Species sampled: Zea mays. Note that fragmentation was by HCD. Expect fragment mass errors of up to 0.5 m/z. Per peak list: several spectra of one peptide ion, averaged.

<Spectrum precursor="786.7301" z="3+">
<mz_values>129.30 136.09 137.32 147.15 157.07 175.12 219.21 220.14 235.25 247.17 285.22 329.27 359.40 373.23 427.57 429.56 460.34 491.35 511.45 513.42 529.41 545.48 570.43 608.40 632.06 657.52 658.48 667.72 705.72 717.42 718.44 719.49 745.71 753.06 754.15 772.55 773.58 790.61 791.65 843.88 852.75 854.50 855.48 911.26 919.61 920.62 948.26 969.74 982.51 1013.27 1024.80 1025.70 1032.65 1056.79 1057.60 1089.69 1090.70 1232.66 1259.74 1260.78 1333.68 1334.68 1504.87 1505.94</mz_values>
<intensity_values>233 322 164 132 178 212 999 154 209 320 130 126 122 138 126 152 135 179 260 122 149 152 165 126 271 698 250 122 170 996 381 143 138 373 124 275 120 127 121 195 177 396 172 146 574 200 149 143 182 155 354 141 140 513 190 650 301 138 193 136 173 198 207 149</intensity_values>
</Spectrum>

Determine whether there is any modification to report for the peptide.
Yes, oxidation on M6.

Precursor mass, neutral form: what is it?
The calculation (m/z − 1.00728) × 3 returns 2357.168 Da.

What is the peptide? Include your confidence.
  FVSSSM[Oxidation]QAGSTGIGIFDSGPIRK (confidence 99%)

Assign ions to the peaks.
y1 147.15; y4 513.42; y5 570.43; y6 657.52; y6++ 329.27; y7 772.55; y8 919.61; y8++ 460.34; y9 1032.65; y10 1089.69; y10++ 545.48; y12 1259.74; y15 1504.87; y15++ 753.06; y17++ 852.75; y19++ 969.74; y20++ 1013.27; y21++ 1056.79; b2 247.17; b8 854.50; a2 219.21; y6 isotope 658.48; y7 isotope 773.58; b8 isotope 855.48; y8 isotope 920.62; y10 isotope 1090.70; y12 isotope 1260.78; y15 isotope 1505.94

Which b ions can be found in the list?
b2 and b8.

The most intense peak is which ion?
The peak at m/z 219.21 comes from a2, that is, the first 2 residues (FV), charge 1+, minus CO.

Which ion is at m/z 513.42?
What appears at m/z 513.42 is y4, namely the last 4 residues (PIRK), charge 1+.

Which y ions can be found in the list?
y1, y4, y5, y6, y7, y8, y9, y10, y12, y15, y17, y19, y20 and y21.